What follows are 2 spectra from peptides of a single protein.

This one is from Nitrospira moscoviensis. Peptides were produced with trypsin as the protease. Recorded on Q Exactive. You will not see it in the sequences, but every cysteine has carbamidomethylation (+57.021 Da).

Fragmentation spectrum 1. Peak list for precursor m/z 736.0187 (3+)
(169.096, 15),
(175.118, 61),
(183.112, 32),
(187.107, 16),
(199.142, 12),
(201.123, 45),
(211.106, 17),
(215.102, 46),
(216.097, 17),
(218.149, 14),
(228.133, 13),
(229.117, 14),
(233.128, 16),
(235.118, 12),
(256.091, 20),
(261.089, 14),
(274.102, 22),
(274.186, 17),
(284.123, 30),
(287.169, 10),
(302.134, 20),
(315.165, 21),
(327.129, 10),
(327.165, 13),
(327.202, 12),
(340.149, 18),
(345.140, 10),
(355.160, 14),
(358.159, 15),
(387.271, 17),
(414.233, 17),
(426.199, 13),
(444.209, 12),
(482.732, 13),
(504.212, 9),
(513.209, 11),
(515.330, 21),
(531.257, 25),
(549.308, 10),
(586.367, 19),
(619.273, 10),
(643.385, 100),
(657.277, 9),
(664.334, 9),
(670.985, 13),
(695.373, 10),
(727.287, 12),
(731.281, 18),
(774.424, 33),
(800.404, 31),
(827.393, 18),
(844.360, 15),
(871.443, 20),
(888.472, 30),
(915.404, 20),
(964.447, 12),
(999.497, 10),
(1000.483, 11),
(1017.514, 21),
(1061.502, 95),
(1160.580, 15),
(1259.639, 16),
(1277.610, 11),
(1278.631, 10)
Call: VDSAMESGAVVVPHYDSMIAK (99%)
Ions assigned: a2 at 187.107; y2-17 at 201.123; b2 at 215.102; internal SGA at 216.097; y2 at 218.149; internal GAV at 228.133; internal DSA-18 at 256.091; internal DSA at 274.102; b3-18 at 284.123; b3 at 302.134; internal SGAV at 315.165; internal GAVV at 327.202; internal ESGA at 345.140; b4-18 at 355.160; y8^2+ at 482.732; b5 at 504.212; internal PHYD at 513.209; y9^2+ at 531.257; y5 at 549.308; y6 at 664.334; internal PHYDSM at 731.281; y7 at 827.393; y8 at 964.447; y9 at 1061.502; y10 at 1160.580; y11 at 1259.639

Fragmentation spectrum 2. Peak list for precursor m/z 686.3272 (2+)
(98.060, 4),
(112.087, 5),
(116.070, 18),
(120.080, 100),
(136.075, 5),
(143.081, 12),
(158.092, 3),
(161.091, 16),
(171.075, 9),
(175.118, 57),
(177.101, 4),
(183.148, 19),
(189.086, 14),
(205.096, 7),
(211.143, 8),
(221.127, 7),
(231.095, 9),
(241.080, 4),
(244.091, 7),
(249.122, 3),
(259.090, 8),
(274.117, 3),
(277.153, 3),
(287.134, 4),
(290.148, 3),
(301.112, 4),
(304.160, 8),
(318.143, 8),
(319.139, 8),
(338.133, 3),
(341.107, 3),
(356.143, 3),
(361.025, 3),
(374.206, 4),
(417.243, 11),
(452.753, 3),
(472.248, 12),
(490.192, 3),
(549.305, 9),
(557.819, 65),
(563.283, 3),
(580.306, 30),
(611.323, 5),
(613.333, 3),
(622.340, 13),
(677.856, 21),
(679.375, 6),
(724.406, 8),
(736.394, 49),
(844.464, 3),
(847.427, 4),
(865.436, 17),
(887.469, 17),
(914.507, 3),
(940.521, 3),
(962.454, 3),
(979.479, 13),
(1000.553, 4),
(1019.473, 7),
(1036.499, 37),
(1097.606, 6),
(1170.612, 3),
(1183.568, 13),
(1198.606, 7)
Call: STFGNEGVYLER (99%)
Ions assigned: imm R-17 at 112.087; imm F at 120.080; imm Y at 136.075; y1-17 at 158.092; a2 at 161.091; b2-18 at 171.075; y1 at 175.118; internal FG-28 at 177.101; b2 at 189.086; internal FG at 205.096; internal TF-28 at 221.127; internal NE at 244.091; internal TF at 249.122; internal YL at 277.153; y2-17 at 287.134; internal GNE at 301.112; y2 at 304.160; b3-18 at 318.143; internal FGN at 319.139; y3 at 417.243; b5-17 at 490.192; y4-17 at 563.283; y4 at 580.306; y5 at 679.375; y6 at 736.394; y7-18 at 847.427; y7 at 865.436; y8-17 at 962.454; y8 at 979.479; y9-17 at 1019.473; y9 at 1036.499; y10 at 1183.568

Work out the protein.
Biotin carboxylase (accC, A0A0K2GCB2).

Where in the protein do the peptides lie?
STFGNEGVYLER (190-201), VDSAMESGAVVVPHYDSMIAK (367-387).

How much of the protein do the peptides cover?
33 of its 446 residues (7%).